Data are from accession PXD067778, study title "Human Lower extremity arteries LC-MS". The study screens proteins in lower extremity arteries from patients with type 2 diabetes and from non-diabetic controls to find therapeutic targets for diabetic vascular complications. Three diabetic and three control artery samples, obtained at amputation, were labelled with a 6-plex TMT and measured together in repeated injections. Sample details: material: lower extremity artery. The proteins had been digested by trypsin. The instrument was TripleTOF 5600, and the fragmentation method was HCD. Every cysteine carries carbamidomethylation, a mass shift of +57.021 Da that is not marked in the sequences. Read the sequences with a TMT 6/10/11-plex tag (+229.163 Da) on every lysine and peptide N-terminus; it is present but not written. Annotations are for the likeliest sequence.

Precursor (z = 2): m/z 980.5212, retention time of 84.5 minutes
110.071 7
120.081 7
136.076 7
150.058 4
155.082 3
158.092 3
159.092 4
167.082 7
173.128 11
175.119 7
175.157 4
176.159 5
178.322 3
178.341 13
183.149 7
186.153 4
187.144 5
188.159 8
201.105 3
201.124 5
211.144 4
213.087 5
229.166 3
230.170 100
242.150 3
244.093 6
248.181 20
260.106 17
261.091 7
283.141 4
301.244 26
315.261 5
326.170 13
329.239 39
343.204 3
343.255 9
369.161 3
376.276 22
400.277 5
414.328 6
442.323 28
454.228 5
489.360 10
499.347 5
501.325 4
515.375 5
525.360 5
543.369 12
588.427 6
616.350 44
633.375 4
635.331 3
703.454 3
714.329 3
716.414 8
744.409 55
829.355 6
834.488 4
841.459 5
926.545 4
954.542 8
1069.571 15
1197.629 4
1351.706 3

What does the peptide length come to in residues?
16 residues long.

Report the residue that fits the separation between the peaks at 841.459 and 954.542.
The peaks are 113.083 apart, matching leucine or isoleucine (L/I) with residue mass 113.084.

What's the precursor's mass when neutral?
1959.028 Da; that is (m/z − 1.00728) times 2.

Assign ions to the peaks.
150.058: y1
343.255: b1
400.277: b2
501.325: b3
616.350: b4
744.409: b5
841.459: b6
954.542: b7
1069.571: b8
1197.629: b9
260.106: y2-H2O
261.091: y2-NH3
1351.706: b11-H2O
315.261: a1
716.414: a5
926.545: a7
326.170: internal PLD
454.228: internal DQPL
230.170: tag ion

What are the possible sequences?
#1 LGTDQPLDQATISLQM [99%]

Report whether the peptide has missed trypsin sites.
Zero missed sites.

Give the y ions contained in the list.
y1.

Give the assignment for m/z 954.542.
m/z 954.542: b7, the first 7 residues (LGTDQPL), charge 1+.

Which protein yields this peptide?
Calponin-1 (CNN1, P51911), residues 193 to 208.